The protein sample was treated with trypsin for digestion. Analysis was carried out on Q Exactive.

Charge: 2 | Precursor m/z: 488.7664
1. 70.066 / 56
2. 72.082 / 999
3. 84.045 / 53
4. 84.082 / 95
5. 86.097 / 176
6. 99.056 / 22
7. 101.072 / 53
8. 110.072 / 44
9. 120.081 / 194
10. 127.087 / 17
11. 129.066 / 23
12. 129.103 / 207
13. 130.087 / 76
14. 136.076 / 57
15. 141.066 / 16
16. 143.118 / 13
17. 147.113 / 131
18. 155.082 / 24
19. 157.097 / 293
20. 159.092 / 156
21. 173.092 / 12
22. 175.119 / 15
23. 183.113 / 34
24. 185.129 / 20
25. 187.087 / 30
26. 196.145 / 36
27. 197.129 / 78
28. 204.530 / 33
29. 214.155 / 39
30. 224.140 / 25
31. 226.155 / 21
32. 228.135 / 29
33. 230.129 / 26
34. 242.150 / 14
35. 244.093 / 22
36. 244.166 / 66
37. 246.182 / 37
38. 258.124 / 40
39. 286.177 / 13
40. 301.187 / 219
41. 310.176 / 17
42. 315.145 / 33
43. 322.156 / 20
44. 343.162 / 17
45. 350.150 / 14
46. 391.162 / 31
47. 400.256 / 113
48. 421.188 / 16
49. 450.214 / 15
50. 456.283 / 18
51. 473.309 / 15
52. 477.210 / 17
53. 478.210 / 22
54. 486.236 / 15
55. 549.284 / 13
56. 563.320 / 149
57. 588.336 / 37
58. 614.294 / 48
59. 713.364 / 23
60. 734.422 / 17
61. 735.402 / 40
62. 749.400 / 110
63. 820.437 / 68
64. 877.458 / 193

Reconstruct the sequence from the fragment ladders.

Converting the precursor at m/z 488.7664 (2+) to neutral mass gives 975.518 Da.

y ladder as read from the C-terminus, with water plus a proton (19.018) as the base:
y1 147.113: +128.095 = K
y2 244.166: +97.053 = P
y3 301.187: +57.021 = G
y4 400.256: +99.069 = V
y5 563.320: +163.064 = Y
y6 749.400: +186.080 = W
y7 820.437: +71.037 = A
y8 877.458: +57.021 = G
Going from the last y ion to the whole peptide (MH+): 99.07 = V

b fragments, read from the N-terminus, starting with one proton (1.007):
b? 157.097: +156.090 = tentatively R, or G + V, order unknown
b? 228.135: +71.038 = A

The sequence assigned to this spectrum is VGAWYVGPK, and its computed mass is 975.518 Da.

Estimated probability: 99%
Peak identities: 147.11 = y(1), 244.17 = y(2), 301.19 = y(3), 400.26 = y(4), 563.32 = y(5), 749.40 = y(6), 820.44 = y(7), 877.46 = y(8), 157.10 = b(2), 228.14 = b(3), 130.09 = y(1)-NH3, 226.16 = y(2)-H2O, 129.10 = a(2), 101.07 = int(GA-CO), 127.09 = int(GP-CO), 129.07 = int(GA), 155.08 = int(GP), 230.13 = int(AW-CO), 258.12 = int(AW), 315.15 = int(GAW), 322.16 = int(WY-CO), 350.15 = int(WY), 421.19 = int(AWY), 478.21 = int(GAWY), 70.07 = imm(P), 72.08 = imm(V), 84.08 = imm(K-NH3), 136.08 = imm(Y), 159.09 = imm(W)